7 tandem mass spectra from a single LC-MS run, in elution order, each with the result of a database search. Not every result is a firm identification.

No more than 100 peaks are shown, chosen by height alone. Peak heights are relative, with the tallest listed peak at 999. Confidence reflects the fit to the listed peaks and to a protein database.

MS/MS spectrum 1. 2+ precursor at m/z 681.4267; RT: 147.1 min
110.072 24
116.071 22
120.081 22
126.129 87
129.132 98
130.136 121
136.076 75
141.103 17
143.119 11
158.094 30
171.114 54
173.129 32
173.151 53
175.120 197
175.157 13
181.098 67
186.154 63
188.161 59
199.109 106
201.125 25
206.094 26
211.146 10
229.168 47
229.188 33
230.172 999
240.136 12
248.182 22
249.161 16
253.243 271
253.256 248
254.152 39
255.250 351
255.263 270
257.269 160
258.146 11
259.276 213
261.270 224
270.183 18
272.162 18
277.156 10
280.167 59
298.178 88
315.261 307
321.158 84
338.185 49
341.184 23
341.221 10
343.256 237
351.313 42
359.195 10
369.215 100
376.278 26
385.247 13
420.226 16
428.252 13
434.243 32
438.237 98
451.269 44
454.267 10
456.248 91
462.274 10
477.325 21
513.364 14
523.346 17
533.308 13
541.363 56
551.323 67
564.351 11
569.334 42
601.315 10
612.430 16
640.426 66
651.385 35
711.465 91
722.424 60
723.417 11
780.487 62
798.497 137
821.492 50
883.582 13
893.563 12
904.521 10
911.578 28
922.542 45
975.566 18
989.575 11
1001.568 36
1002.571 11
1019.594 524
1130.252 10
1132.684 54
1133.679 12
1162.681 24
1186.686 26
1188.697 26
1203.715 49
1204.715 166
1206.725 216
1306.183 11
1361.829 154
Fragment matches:
- y1, 175.120
- y2, 338.185
- y3, 451.269
- y4, 564.351
- y5, 651.385
- y6, 722.424
- y7, 821.492
- y8, 922.542
- y9, 1019.594
- b1, 343.256
- b3, 541.363
- b4, 640.426
- b5, 711.465
- b6, 798.497
- b7, 911.578
- y1-NH3, 158.094
- y2-NH3, 321.158
- y3-NH3, 434.243
- b3-H2O, 523.346
- b6-H2O, 780.487
- b7-H2O, 893.563
- a1, 315.261
- a3, 513.364
- a4, 612.430
- a7, 883.582
- VAS-H2O internal, 240.136
- TVA-H2O internal, 254.152
- VAS internal, 258.146
- TVA internal, 272.162
- PTV-H2O internal, 280.167
- PTV internal, 298.178
- TVAS internal, 359.195
- PTVA internal, 369.215
- ASII internal, 385.247
- PTVAS internal, 456.248
- PTVASI internal, 569.334
- imm Y, 136.076
- cleaved tag, 230.172
- reporter ion, 126.129
- reporter ion, 129.132
- reporter ion, 130.136
Proposed peptides:
1. [+229.1629]-LPTVASIIYR, probability 0.99
Elemental formula: C61[13C]4H109N14[15N]O16
Monoisotopic mass: 1360.8281 Da
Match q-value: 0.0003
Residues the ladder does not order: none

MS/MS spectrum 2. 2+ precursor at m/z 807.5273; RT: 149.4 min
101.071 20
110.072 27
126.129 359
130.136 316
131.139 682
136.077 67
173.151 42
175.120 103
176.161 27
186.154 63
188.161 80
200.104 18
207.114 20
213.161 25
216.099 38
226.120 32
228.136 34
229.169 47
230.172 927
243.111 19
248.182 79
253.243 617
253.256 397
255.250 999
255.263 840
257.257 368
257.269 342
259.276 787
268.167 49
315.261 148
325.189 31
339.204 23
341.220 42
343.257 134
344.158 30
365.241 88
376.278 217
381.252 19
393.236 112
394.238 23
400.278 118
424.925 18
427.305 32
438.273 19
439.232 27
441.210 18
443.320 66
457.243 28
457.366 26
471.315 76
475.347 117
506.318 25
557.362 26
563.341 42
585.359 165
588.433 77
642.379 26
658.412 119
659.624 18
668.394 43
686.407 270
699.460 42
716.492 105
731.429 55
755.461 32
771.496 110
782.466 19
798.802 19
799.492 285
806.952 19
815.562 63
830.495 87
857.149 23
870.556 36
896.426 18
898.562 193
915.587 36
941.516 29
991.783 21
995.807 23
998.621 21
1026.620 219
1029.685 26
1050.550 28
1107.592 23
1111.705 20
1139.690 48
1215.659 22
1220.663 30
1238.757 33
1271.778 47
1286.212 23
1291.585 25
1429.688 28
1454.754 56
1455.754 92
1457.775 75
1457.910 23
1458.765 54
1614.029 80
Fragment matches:
- y1, 376.278
- y2, 475.347
- y3, 588.433
- y4, 716.492
- y5, 815.562
- y7, 1029.685
- b1, 343.257
- b2, 400.278
- b3, 471.315
- b4, 585.359
- b5, 686.407
- b6, 799.492
- b7, 898.562
- b8, 1026.620
- y4-NH3, 699.460
- b5-H2O, 668.394
- b6-NH3, 782.466
- a1, 315.261
- a3, 443.320
- a4, 557.362
- a5, 658.412
- a6, 771.496
- a8, 998.621
- GAN internal, 243.111
- LVQ internal, 341.220
- GANT internal, 344.158
- imm Q, 101.071
- cleaved tag, 230.172
- reporter ion, 126.129
- reporter ion, 130.136
- reporter ion, 131.139
Proposed peptides:
1. [+229.1629]-LGANTLVQLVK[+229.1629], probability 0.99
Elemental formula: C68[13C]8H134N16[15N]2O19
Monoisotopic mass: 1613.0282 Da
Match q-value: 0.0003
Residues the ladder does not order: none

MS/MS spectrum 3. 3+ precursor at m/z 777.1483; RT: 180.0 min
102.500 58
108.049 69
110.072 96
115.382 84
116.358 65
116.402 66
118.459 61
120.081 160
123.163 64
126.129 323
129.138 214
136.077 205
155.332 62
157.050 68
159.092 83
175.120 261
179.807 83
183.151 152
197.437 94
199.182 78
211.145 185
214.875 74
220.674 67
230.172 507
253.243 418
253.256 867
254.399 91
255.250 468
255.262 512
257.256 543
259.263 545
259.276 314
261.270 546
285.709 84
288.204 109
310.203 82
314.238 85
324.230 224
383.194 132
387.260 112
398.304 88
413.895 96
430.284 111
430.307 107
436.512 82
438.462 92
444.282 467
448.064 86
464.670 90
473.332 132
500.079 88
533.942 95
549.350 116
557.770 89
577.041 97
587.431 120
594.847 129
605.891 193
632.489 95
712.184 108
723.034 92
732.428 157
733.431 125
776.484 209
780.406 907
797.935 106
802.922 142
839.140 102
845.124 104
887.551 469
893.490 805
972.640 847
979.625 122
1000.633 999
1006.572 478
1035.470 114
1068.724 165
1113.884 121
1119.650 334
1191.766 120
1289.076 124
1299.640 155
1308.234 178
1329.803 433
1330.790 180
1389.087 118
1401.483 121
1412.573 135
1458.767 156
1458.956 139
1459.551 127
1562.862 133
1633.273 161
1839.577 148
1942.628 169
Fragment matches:
- y1, 175.120
- y2, 288.204
- y8, 780.406
- y9, 893.490
- y10, 1006.572
- y11, 1119.650
- y13, 1329.803
- b1, 587.431
- b2^2+, 387.260
- b3, 887.551
- b3^2+, 444.282
- b4, 1000.633
- b5^2+, 549.350
- b6^2+, 605.891
- a4, 972.640
- LPL internal, 324.230
- imm Y, 136.077
- imm W, 159.092
- cleaved tag, 230.172
- reporter ion, 126.129
- reporter ion, 129.138
Proposed peptides:
1. [+229.1629]-K[+229.1629]WNLPLLLLGGGGYTIR, probability 0.99
Elemental formula: C105[13C]8H183N25[15N]2O25
Monoisotopic mass: 2328.4088 Da
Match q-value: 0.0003
Residues the ladder does not order: G10-T15

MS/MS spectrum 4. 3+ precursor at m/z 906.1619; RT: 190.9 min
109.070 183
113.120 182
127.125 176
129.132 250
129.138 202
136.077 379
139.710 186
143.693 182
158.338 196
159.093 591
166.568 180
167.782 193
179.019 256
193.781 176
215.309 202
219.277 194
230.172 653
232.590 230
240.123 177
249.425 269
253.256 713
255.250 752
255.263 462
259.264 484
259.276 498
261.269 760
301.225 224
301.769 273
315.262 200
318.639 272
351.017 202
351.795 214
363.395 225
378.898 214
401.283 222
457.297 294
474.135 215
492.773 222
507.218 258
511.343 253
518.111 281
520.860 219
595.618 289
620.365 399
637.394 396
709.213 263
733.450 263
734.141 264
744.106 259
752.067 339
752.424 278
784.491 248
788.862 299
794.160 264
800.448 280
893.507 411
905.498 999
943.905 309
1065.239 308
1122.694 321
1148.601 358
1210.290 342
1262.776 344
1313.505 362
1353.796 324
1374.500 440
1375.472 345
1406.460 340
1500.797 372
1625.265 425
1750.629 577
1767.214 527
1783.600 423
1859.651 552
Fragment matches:
- y3, 637.394
- y6, 893.507
- b2, 457.297
- b3, 620.365
- b4, 733.450
- b8, 1148.601
- a1, 315.262
- imm Y, 136.077
- imm W, 159.093
- cleaved tag, 230.172
- reporter ion, 127.125
- reporter ion, 129.132
- reporter ion, 129.138
Proposed peptides:
1. [+229.1629]-INYLGDWGTQYGLLAQGFNK[+229.1629], probability 0.90
Elemental formula: C121[13C]8H192N28[15N]2O34
Monoisotopic mass: 2715.4426 Da
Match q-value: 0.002
Residues the ladder does not order: I1-N2, G5-G8, T9-L14, A15-G17, F18-K20

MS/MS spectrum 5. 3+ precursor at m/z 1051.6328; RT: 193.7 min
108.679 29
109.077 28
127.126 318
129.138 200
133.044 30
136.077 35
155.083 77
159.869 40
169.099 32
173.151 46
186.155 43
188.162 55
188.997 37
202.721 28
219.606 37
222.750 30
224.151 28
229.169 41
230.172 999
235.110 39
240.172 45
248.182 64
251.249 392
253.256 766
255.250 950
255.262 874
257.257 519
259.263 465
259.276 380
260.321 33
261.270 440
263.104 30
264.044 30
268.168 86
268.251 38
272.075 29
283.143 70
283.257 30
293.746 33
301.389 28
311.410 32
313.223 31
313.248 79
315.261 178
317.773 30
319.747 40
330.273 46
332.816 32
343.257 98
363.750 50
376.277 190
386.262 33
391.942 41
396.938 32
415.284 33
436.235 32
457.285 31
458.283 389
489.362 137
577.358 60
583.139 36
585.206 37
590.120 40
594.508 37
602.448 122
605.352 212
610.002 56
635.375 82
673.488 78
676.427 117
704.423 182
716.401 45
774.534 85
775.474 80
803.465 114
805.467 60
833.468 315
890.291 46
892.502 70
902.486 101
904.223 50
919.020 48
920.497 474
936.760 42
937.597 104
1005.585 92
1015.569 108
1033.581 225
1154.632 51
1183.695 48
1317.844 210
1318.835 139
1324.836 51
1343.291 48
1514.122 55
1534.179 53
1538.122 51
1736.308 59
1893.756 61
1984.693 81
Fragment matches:
- y1, 376.277
- y2, 489.362
- y3, 602.448
- y4, 673.488
- y5, 774.534
- y6, 937.597
- y10, 1317.844
- b1, 343.257
- b2, 458.283
- b3, 605.352
- b4, 704.423
- b5, 833.468
- b6, 920.497
- b7, 1033.581
- b6-H2O, 902.486
- b7-H2O, 1015.569
- a1, 315.261
- a3, 577.358
- a4, 676.427
- a5, 805.467
- a6, 892.502
- a7, 1005.585
- PGL internal, 268.168
- PAN internal, 283.143
- NYK[+229.1629] internal, 635.375
- PANYK[+229.1629] internal, 803.465
- imm Y, 136.077
- cleaved tag, 230.172
- reporter ion, 127.126
- reporter ion, 129.138
Proposed peptides:
1. [+229.1629]-IDFVESLPANYK[+229.1629]PGLIYTALLK[+229.1629], probability 0.99
Elemental formula: C142[13C]12H245N28[15N]3O38
Monoisotopic mass: 3151.8505 Da
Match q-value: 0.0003
Residues the ladder does not order: P8-K12, P13-I16

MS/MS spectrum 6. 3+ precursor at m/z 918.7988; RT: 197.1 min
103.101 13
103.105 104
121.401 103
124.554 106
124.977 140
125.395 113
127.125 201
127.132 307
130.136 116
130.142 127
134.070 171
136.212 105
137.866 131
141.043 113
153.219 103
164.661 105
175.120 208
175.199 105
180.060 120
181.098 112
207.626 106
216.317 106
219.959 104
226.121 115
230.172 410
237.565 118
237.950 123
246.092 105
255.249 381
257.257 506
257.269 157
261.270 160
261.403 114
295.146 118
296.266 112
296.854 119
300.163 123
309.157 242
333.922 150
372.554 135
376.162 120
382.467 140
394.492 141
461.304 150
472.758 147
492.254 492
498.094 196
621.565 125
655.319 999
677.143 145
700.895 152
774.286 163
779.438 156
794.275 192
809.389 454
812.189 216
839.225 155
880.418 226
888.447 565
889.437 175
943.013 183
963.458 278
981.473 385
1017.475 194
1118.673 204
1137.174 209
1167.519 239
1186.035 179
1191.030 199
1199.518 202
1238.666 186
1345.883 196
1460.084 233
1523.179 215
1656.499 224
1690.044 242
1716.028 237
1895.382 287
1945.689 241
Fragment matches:
- y1, 175.120
- y7, 888.447
- y8, 1017.475
- b2, 492.254
- b3, 655.319
- b5, 809.389
- b6, 880.418
- b7, 981.473
- b7-H2O, 963.458
- PGA internal, 226.121
- cleaved tag, 230.172
- reporter ion, 127.125
- reporter ion, 127.132
- reporter ion, 130.136
- reporter ion, 130.142
Proposed peptides:
1. [+229.1629]-MMYPGATALMNTLLEPTLC[+57.0215]QNR, probability 0.90
Elemental formula: C115[13C]4H197N30[15N]O35S4
Monoisotopic mass: 2753.3576 Da
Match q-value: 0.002
Residues the ladder does not order: M1-M2, P4-G5, A8-L14, P16-N21

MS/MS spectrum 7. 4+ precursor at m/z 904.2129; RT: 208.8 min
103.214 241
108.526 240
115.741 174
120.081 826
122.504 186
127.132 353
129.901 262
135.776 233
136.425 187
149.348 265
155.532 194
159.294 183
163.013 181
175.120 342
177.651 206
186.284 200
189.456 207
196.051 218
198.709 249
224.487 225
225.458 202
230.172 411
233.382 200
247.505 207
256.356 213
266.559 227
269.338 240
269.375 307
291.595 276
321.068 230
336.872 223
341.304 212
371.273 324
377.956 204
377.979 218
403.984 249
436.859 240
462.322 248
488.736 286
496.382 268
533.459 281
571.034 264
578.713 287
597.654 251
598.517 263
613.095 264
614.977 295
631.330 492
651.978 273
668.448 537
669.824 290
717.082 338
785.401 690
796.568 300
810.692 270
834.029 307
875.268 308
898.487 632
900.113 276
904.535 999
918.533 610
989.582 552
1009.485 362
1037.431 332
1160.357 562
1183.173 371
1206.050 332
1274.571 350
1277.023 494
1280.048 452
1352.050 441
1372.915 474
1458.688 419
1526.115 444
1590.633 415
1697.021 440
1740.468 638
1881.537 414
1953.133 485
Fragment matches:
- y1, 175.120
- y6, 668.448
- y9, 989.582
- b5, 631.330
- b7, 785.401
- b8, 898.487
- imm F, 120.081
- cleaved tag, 230.172
- reporter ion, 127.132
Proposed peptides:
1. [+229.1629]-TGGADPGIFALLAC[+57.0215]GTC[+57.0215]SSTC[+57.0215]GQLASYPLALVR, probability 0.60

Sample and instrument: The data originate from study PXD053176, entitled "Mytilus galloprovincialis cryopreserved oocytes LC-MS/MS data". Sample: Mytilus galloprovincialis. Experimental condition: material: oocytes; multiplexed conditions: seawater control, DMSO 1.5 M, ethylene glycol 1.5 M, each cryoprotectant with flash freezing or monitored slow freezing; fraction: 8. Proteins were cut into peptides with trypsin. These spectra were measured on LTQ Orbitrap Elite.